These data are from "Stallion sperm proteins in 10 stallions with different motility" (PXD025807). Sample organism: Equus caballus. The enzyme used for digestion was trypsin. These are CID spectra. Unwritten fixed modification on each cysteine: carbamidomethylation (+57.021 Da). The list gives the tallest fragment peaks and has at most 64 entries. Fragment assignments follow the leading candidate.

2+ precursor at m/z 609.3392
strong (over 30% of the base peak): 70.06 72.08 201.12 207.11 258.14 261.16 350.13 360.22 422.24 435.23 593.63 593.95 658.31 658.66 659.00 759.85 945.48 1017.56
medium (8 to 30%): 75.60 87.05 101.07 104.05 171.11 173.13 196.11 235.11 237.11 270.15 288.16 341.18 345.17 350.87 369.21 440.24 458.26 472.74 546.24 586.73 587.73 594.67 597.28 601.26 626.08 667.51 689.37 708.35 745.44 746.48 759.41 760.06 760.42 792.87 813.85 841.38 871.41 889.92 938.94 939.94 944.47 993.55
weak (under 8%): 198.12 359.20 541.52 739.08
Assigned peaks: y2 +NK = 261.16, y3 +V = 360.22, y6 +SEL = 689.37, y7 +A = 760.42, y10 +SAV = 1017.56, b2 +SL = 201.12, b3 +S = 288.16, b5 +AV = 458.26, b3-H2O = 270.15, b4-H2O = 341.18, b5-H2O = 440.24, a2 = 173.13, internal-SAV = 258.14, V immonium = 72.08
Match: SLSAVASELVNK
Reliability: 0.99
Chemical formula: C52H92N14O19
Mass error: -2.0 ppm
Matched intensity: 25%
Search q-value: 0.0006
From protein: A-kinase anchoring protein 3 (AKAP3, A0A3Q2HIA1)
Residues: 178-189
Taxon: Equus caballus
Precursor neutral mass: 1216.664 Da